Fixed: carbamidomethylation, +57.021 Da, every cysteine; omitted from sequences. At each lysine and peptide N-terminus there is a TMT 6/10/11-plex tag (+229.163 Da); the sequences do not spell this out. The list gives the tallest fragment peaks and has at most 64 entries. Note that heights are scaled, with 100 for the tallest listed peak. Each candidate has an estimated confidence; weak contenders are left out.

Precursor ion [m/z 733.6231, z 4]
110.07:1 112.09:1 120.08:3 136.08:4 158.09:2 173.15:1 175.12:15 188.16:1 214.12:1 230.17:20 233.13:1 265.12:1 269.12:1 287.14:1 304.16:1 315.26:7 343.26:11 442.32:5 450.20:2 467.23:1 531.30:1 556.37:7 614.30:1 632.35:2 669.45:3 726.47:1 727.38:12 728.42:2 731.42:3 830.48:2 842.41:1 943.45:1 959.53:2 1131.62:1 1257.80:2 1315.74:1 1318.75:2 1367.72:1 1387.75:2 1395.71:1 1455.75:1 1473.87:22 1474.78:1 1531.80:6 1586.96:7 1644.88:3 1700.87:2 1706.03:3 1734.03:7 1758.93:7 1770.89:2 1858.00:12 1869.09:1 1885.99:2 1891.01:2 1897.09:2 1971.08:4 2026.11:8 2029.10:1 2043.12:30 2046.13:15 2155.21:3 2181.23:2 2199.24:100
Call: NCDKGQSFFIDAPDSPATLAYR - about even
Measured neutral mass: 2930.463 Da
Labelled peaks: [(112.09, "imm(R-NH3)"), (120.08, "imm(F)"), (136.08, "imm(Y)"), (158.09, "y1-NH3"), (175.12, "y1"), (230.17, "whole tag"), (842.41, "y15²⁺"), (1367.72, "a8"), (1395.71, "b8"), (1770.89, "b11")]

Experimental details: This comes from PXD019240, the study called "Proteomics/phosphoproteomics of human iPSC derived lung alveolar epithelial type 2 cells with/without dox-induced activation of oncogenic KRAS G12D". Sample: Homo sapiens. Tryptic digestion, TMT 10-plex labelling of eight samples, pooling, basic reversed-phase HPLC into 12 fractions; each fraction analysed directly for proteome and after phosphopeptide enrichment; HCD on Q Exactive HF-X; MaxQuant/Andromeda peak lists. Sample details: strain: iPSC line with NKX2-1 GFP and SFTPC tdTomato reporters; material: iPSC-derived alveolar epithelial type 2 cells; genotype: doxycycline-inducible KRAS G12D in AAVS1; extract: whole proteome; tmt mix: doxycycline vs vehicle. Digestion was done with trypsin. The measurements were made on Q Exactive HF-X. Peaks come from MaxQuant's processed lists, in which most multiply charged fragments are given as 1+.